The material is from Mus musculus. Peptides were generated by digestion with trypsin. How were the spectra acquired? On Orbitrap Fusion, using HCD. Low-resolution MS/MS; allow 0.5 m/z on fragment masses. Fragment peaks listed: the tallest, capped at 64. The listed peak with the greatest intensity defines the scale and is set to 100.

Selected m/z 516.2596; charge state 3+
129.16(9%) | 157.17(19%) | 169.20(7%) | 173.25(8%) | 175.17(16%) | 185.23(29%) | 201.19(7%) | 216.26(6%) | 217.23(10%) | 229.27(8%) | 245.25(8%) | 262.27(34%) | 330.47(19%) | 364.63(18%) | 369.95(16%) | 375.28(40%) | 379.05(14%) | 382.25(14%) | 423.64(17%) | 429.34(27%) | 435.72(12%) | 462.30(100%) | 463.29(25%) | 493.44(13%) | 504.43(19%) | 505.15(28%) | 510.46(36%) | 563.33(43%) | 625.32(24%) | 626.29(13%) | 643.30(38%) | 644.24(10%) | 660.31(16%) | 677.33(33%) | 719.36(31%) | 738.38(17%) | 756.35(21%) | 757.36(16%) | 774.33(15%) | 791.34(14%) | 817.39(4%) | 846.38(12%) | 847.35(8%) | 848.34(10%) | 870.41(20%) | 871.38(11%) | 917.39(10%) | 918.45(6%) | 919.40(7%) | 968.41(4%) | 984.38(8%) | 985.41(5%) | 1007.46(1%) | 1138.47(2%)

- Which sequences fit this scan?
  1. LMHSSSLNNTSISR (99%)

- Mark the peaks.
  175.17 y1 +R | 262.27 y2 +S | 375.28 y3 +I | 462.30 y4 +S | 563.33 y5 +T | 677.33 y6 +N | 791.34 y7 +N | 245.25 b2 +LM | 382.25 b3 +H | 756.35 b7 | 379.05 b7^2+ | 870.41 b8 +N | 435.72 b8^2+ | 984.38 b9 +N | 157.17 y1-H2O | 660.31 y6-NH3 | 625.32 b6-H2O | 738.38 b7-H2O | 369.95 b7-H2O^2+ | 217.23 a2 | 643.30 b6 or b12^2+ | 510.46 p-H2O^3+ | 463.29 y4 M+1 | 871.38 b8 M+1 | 985.41 b9 M+1

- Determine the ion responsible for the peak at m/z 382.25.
  mz=382.25; ion=b3; description=the first 3 residues (LMH), charge 1+

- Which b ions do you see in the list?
  b2, b3, b7, b8 and b9.

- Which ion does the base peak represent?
  The peak at m/z 462.30 belongs to y4, i.e. the last 4 residues (SISR), charge 1+.